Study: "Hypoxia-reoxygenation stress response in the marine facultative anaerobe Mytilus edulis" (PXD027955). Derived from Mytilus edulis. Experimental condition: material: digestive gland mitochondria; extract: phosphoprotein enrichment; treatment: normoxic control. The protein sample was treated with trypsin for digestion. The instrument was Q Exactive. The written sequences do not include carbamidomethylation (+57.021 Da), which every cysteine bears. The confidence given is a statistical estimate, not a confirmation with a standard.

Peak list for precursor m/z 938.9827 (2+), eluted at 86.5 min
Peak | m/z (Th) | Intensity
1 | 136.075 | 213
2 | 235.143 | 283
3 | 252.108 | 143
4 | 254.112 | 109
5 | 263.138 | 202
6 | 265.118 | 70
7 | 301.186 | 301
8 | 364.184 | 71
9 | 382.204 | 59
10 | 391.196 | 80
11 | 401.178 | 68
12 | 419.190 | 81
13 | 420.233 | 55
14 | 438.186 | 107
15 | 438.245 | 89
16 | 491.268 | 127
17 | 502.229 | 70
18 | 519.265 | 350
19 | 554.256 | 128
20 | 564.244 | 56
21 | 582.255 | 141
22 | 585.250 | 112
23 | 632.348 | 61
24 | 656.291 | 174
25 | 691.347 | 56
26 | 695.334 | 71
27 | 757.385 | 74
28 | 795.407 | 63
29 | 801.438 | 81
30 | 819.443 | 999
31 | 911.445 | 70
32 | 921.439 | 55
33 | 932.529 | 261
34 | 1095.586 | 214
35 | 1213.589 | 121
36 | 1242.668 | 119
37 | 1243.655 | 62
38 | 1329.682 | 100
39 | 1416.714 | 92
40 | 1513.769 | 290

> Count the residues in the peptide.
Peptide length = 17 residues.

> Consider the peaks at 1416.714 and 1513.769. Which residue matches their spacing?
Spacing 97.055 -> proline (P), residue mass 97.053.

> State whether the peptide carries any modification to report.
Nope.

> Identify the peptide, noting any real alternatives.
#1 VYTPSSFYIPNGLHPGK 99%

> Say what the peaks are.
- y3+, 301.19
- y4+, 438.25
- y8+, 819.44
- y9+, 932.53
- y10+, 1095.59
- y11+, 1242.67
- y12+, 1329.68
- y13+, 1416.71
- y14+, 1513.77
- y14++, 757.39
- b2+, 263.14
- b3+, 364.18
- y4-H2O+, 420.23
- a2+, 235.14
- int YT, 265.12
- int IPNG, 382.20
- int PSSF, 419.19
- int PNGLH, 519.27
- int PSSFY, 582.26
- int PSSFYI, 695.33
- imm. Y, 136.08